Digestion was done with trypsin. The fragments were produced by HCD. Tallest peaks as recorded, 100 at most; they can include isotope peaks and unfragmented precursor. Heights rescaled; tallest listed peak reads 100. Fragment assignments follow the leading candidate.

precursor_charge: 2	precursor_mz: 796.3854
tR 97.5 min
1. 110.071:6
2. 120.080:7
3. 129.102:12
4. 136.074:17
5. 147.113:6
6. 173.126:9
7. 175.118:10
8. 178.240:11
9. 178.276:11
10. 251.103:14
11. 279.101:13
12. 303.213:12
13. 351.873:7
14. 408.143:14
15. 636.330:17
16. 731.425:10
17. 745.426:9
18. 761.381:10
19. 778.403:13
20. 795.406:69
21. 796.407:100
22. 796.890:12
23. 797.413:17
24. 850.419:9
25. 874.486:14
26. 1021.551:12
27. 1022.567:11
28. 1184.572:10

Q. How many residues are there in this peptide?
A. Residue count: 12.

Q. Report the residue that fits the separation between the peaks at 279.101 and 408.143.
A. Observed 129.042, residue mass 129.043, matched to glutamate (E).

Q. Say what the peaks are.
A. 175.118 [y(1) +R]; 303.213 [y(2) +K]; 874.486 [y(7)]; 1021.551 [y(8) +F]; 279.101 [b(2) +DY]; 408.143 [b(3) +E]; 251.103 [a(2)]; 120.080 [immonium F]; 136.074 [immonium Y]

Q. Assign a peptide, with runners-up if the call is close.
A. DYEYFETILDKR [99%]

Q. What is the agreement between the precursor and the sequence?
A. Against the calculated m/z of 796.3856, the error is -0.2 ppm.

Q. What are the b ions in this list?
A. b2 and b3.

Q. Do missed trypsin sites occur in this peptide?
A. Total missed: 1 (after K11).

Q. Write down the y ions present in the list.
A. y1, y2, y7 and y8.